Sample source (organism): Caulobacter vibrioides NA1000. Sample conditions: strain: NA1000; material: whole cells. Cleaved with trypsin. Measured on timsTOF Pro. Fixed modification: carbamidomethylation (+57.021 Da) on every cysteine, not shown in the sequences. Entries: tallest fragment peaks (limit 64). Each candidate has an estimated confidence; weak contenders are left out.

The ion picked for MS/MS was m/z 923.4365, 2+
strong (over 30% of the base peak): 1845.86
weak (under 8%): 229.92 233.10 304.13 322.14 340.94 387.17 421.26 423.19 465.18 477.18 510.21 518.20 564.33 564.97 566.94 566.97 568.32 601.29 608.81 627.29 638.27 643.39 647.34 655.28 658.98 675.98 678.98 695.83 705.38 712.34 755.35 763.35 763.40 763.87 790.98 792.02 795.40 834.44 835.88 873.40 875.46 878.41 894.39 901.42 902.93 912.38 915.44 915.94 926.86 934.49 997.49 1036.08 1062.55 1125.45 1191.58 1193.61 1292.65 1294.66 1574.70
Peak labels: [(421.26, "y3 +FVR"), (568.32, "y4 +F"), (705.38, "y5 +H"), (934.49, "y7 +TQ"), (1062.55, "y8 +Q"), (1191.58, "y9 +E"), (1292.65, "y10 +T"), (712.34, "y11^2+ +M"), (322.14, "b3 +TGY"), (423.19, "b4 +T"), (655.28, "b6 +MT"), (912.38, "b8 +EQ"), (835.88, "y13-17^2+"), (304.13, "b3-18"), (1845.86, "precursor")]
Ranked matches: {"TGYTMTEQTQHFFVR": "secure, 99%"}
Modifications: none; Chemical formula: C82H120N22O25S; Error: +3.7 ppm; Intensity explained: 65%; Residues the ladder does not order: T1-Y3, T9-Q10, F13-R15